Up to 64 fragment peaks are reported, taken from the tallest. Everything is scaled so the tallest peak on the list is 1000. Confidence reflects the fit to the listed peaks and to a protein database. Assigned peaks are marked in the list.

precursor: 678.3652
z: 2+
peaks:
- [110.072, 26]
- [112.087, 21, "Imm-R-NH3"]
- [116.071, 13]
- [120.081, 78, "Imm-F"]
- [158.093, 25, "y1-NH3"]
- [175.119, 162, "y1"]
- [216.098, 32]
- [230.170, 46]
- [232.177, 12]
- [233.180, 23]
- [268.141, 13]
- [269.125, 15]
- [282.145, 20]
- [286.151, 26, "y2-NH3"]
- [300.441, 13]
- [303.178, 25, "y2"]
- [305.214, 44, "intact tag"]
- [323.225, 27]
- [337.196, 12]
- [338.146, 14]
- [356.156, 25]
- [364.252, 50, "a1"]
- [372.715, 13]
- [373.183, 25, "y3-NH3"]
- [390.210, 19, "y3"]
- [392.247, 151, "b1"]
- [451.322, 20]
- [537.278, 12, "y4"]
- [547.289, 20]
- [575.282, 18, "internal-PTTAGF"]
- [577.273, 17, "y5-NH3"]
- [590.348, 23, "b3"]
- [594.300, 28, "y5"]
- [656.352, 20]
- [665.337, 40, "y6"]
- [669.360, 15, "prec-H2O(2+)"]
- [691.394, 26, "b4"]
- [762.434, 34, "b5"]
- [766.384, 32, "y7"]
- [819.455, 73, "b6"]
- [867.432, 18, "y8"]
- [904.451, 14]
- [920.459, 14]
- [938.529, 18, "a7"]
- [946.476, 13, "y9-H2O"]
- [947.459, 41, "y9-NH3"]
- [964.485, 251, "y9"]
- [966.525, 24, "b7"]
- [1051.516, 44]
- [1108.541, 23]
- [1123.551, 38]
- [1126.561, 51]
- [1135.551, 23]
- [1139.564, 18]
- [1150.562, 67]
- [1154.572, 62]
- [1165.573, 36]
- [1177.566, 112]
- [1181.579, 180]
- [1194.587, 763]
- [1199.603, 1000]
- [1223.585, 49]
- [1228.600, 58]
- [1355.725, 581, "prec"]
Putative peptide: (tmtpro)-SPTTAGFSQR, 0.99
Mods: a TMTpro tag on the N-terminus; Molecular formula: C52[13C]7H95N15[15N]2O19; Monoisotopic mass: 1354.7166 Da; Precursor mass error: -0.5 ppm; Cleavages seen: 9 of 9; Protein: C-Jun-amino-terminal kinase-interacting protein 3 (MAPK8IP3, Q9UPT6); Precursor neutral mass: 1354.716 Da; Order taken from the database: none

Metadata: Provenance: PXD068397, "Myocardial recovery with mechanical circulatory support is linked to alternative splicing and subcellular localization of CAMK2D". Sample origin: Homo sapiens. Digested with trypsin. Mass spectrometer: Q Exactive HF-X. Charge deconvolution was applied to those fragments whose charge was readable.